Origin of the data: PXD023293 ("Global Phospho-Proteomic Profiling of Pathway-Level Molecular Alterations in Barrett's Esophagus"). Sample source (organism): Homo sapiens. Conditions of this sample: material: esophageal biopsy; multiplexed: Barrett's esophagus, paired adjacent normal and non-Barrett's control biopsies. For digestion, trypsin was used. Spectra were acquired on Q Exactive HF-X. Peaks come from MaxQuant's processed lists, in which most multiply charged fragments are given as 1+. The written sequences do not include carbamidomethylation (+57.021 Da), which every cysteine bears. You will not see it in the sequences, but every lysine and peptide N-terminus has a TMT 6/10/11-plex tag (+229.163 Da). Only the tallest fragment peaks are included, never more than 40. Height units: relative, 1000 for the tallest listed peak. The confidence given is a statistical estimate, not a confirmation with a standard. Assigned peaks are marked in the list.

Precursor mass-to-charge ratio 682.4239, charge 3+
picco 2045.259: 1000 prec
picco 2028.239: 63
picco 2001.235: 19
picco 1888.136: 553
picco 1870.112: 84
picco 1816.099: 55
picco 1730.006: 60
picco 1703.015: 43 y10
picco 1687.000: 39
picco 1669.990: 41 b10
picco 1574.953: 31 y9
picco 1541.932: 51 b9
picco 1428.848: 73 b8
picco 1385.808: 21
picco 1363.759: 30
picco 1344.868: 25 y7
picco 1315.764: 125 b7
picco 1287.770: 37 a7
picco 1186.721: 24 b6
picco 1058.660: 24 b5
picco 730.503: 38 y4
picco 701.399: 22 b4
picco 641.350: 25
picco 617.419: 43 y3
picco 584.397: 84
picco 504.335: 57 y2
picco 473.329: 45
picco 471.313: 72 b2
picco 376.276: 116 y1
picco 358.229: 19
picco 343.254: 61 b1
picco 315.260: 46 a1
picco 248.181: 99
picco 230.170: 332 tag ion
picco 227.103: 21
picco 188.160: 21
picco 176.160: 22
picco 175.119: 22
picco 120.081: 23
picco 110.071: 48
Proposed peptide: LQTEKQELLQK (99%)
PTMs: only the fixed ones | Chemical formula: C83[13C]12H164N19[15N]3O26 | Cleavages seen: 9 of 10 | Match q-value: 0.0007 | Protein match: General vesicular transport factor p115 (USO1, O60763) | Protein positions: 811-821 | Protein's organism: Homo sapiens | Residues the ladder does not order: T3-E4